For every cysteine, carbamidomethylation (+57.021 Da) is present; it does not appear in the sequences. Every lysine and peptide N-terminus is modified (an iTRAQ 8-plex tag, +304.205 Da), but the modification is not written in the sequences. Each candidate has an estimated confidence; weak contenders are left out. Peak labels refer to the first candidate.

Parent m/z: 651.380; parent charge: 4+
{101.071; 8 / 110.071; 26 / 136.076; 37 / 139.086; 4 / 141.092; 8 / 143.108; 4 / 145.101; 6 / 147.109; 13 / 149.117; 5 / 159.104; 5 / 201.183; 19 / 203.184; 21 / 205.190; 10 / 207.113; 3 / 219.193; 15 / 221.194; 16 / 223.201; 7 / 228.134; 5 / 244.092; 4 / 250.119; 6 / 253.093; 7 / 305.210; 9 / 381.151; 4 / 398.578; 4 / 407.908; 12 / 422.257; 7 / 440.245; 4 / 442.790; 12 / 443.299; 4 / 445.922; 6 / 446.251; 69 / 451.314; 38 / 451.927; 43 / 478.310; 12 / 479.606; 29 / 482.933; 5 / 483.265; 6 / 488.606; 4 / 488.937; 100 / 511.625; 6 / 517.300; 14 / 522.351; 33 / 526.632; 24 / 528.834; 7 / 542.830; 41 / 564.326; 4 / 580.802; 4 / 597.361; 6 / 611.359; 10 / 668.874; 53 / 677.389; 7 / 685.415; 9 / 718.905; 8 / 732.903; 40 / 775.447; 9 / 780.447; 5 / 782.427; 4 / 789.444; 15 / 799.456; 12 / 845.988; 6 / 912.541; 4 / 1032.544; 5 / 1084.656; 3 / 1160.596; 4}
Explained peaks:
488.94 b7³⁺
446.25 b6³⁺
668.87 b6²⁺
542.83 b4²⁺
732.90 b7²⁺
451.31 y1
136.08 imm(Y)
522.35 y2
110.07 imm(H)
526.63 b8³⁺
789.44 b8²⁺
407.91 b5³⁺
478.31 b3²⁺
799.46 y4
442.79 b2²⁺
611.36 b5²⁺
685.42 y3
305.21 intact tag
101.07 imm(Q)
253.09 HD internal
845.99 b9²⁺
228.13 LN internal
381.15 HDQ internal
244.09 DQ internal
912.54 y5
782.43 y4-NH3
564.33 b9³⁺
1084.66 b4
Likeliest peptide: FKAEHDQLLLNYAK
Reliability: almost certain, 99%
Elemental formula: C99[13C]21H192N29[15N]3O31 | Monoisotopic mass: 2601.5047 Da | Cleavages seen: 12 of 13 | Neutral mass: 2601.491 Da | Stretches of unproven order: F1-K2

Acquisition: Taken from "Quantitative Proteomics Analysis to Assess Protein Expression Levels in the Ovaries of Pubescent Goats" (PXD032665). This sample is of Capra hircus origin. Experimental condition: strain: Anhui white goat; material: ovary; itraq mix: prepubertal and pubertal ovaries. Proteolysis was carried out with trypsin. Spectra from Q Exactive HF.